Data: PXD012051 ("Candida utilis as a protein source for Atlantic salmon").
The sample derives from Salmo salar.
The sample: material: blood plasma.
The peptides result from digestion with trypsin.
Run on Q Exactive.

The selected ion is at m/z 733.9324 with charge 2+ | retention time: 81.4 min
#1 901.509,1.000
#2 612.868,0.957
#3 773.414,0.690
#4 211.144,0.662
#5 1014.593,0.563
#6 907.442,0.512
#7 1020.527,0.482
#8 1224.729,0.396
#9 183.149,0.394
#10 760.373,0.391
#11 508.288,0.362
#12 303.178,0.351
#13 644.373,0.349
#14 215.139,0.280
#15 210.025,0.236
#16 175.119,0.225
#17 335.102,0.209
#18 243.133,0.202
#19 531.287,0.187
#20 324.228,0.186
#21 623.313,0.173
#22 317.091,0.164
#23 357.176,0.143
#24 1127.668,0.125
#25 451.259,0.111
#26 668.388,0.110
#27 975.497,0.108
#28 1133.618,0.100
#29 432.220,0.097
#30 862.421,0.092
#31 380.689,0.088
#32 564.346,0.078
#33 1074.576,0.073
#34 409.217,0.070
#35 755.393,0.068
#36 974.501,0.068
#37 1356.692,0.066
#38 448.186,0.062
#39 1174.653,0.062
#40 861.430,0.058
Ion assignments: 175.119 (y1 +R) | 303.178 (y2 +Q) | 432.220 (y3 +E) | 531.287 (y4 +V) | 644.373 (y5 +I) | 773.414 (y6 +E) | 901.509 (y7 +K) | 451.259 (y7++) | 1014.593 (y8 +I) | 1127.668 (y9 +L) | 564.346 (y9++) | 1224.729 (y10 +P) | 612.868 (y10++) | 243.133 (b2 +LE) | 668.388 (y11-H2O++) | 215.139 (a2) | 183.149 (int(PL-CO)) | 211.144 (int(PL)) | 324.228 (int(PLI)) | 357.176 (int(VEQ))
Leading candidate: LEPLIKEIVEQR
Match confidence: near certain
PTMs: none; Elemental formula: C66H115N17O20; Calculated mass: 1465.8504 Da; Cleavages seen: 10 of 11; Protein: Apolipoprotein A-I (APOA1, B5XBH3); Position in protein: 139-150; Neutral mass: 1465.850 Da; Stretches of unproven order: L1-E2